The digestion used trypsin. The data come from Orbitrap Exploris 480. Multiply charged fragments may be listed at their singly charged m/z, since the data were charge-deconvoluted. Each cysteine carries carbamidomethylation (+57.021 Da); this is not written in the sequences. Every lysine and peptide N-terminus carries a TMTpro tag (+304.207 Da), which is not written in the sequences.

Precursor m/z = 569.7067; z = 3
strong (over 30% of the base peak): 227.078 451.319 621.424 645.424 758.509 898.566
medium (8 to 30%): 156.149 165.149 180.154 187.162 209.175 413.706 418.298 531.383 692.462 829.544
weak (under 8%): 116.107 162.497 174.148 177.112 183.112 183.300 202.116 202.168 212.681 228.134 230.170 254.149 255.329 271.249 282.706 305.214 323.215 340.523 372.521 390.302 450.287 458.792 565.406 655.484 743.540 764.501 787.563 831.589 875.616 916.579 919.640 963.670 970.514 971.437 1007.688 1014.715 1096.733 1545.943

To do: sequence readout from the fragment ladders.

With m/z 569.7067 and charge 3+, the precursor has a neutral mass of 1706.098 Da.

In the y series, reading runs from the C-terminus and begins at water plus a proton (19.018):
y1 451.319: +432.301 = K(+304.21)
y3 621.424: +170.105 = possibly A + V, or G + L/I (order not shown)
y4 692.462: +71.038 = A
Spacing between the final y ion and MH+: 1014.64 = an open gap

The b ions, taken from the N-terminus, build up from a proton (1.007):
b1 418.298: +417.291 = L/I with the terminal +304.21
b2 531.383: +113.085 = L/I
b3 645.424: +114.041 = N
b4 758.509: +113.085 = L/I
b5 829.544: +71.035 = A
b6 916.579: +87.035 = S

b 916.579 plus y 692.462 differs from the neutral mass plus two protons by 99.07 = V

Putting the steps together: LLNLASVA[170.105]K. This is not a full sequence. Read L as L or I.

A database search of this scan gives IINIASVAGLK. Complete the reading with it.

The gap of 170.105 is GL, calculated 170.106.
Calculated mass 1706.095 Da; observed 1706.098 Da.

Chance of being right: 99%
Peak identities: 645.424 = b3; 451.319 = y1; 621.424 = y3; 898.566 = b6-18; 758.509 = b4; 418.298 = b1; 692.462 = y4; 829.544 = b5; 531.383 = b2; 305.214 = intact tag; 916.579 = b6; 228.134 = int IN; 282.706 = y2(2+); 390.302 = a1